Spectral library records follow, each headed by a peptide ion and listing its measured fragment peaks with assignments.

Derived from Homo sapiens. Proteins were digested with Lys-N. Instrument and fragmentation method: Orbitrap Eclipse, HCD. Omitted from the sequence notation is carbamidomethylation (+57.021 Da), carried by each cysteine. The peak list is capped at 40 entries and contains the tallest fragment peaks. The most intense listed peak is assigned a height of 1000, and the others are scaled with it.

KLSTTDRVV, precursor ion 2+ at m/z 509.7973
BEGIN PEAKS
1) 129.102:699
2) 175.119:25
3) 197.164:102
4) 214.191:24 [a(2)]
5) 224.176:48 [b(2)-H2O]
6) 225.159:41 [b(2)-NH3]
7) 229.021:12
8) 242.186:68 [b(2)]
9) 329.219:13 [b(3)]
10) 357.214:16
11) 373.256:65 [y(3)]
12) 375.234:17
13) 401.722:29 [b(7)++]
14) 451.259:11 [b(8)++]
15) 451.752:12
16) 460.265:34
17) 488.284:18 [y(4)]
18) 492.279:22
19) 500.789:43 [parent-H2O++]
20) 501.281:108 [parent-NH3++]
21) 561.264:13
22) 589.327:58 [y(5)]
23) 591.311:52
24) 646.343:14 [b(6)]
25) 662.344:124
26) 678.339:25
27) 690.377:95 [y(6)]
28) 733.389:13
29) 741.381:17
30) 759.388:44 [y(7)-H2O]
31) 760.376:21 [y(7)-NH3]
32) 777.400:1000 [y(7)]
33) 791.431:10
34) 872.474:27 [y(8)-H2O]
35) 890.122:15
36) 890.479:572 [y(8)]
37) 900.460:50
END PEAKS
How sure: confident, 99%

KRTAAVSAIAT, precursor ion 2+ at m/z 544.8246
BEGIN PEAKS
1) 120.065:182 [y(1)]
2) 129.102:58
3) 130.050:38
4) 157.133:41 [internal-AI-CO]
5) 159.077:47 [internal-SA]
6) 173.092:249 [y(2)-H2O]
7) 185.128:102 [internal-AI]
8) 191.102:236 [y(2)]
9) 229.037:41
10) 272.159:35 [internal-SAI]
11) 286.177:36 [y(3)-H2O]
12) 343.703:46
13) 357.716:47 [b(7)++]
14) 370.234:49
15) 374.872:49
16) 379.237:214
17) 384.228:172 [b(8)-H2O++]
18) 393.234:617 [b(8)++]
19) 405.254:34
20) 435.778:283
21) 449.777:187 [b(9)++]
22) 485.296:58 [b(10)++]
23) 528.322:64 [b(5)]
24) 535.822:60 [parent-H2O++]
25) 599.376:71
26) 627.390:130 [b(6)]
27) 668.384:99
28) 686.394:127
29) 696.407:67 [b(7)-H2O]
30) 698.427:81
31) 714.428:83 [b(7)]
32) 757.464:220 [a(8)]
33) 767.453:59 [b(8)-H2O]
34) 785.460:1000 [b(8)]
35) 799.470:65
36) 856.499:143
37) 870.548:315 [a(9)]
38) 898.543:433 [b(9)]
39) 941.592:37 [a(10)]
40) 969.581:70 [b(10)]
END PEAKS
How sure: confident, 99%

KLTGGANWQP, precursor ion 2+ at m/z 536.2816
BEGIN PEAKS
1) 120.081:253
2) 129.102:1000
3) 130.065:441
4) 136.075:345
5) 149.044:96
6) 156.076:166
7) 159.091:943 [immonium W]
8) 186.088:76 [internal-AN]
9) 226.118:114 [y(2)-H2O]
10) 227.103:283 [y(2)-NH3]
11) 229.037:362
12) 298.118:127
13) 299.062:238
14) 340.187:369
15) 343.235:83 [b(3)]
16) 392.210:180
17) 400.720:128
18) 405.716:110 [b(8)-H2O++]
19) 406.208:177 [b(8)-NH3++]
20) 414.718:102 [b(8)++]
21) 415.037:98
22) 453.269:198
23) 496.203:85
24) 528.315:184 [b(6)]
25) 570.225:103
26) 597.241:90
27) 607.319:81
28) 625.327:269 [b(7)-NH3]
29) 629.313:87
30) 642.353:917 [b(7)]
31) 643.365:126
32) 705.352:180
33) 715.338:85
34) 810.419:95 [b(8)-H2O]
35) 811.411:134 [b(8)-NH3]
36) 827.425:80
37) 828.443:376 [b(8)]
38) 845.476:90
39) 939.472:87 [b(9)-NH3]
40) 956.497:246 [b(9)]
END PEAKS
How sure: confident, 99%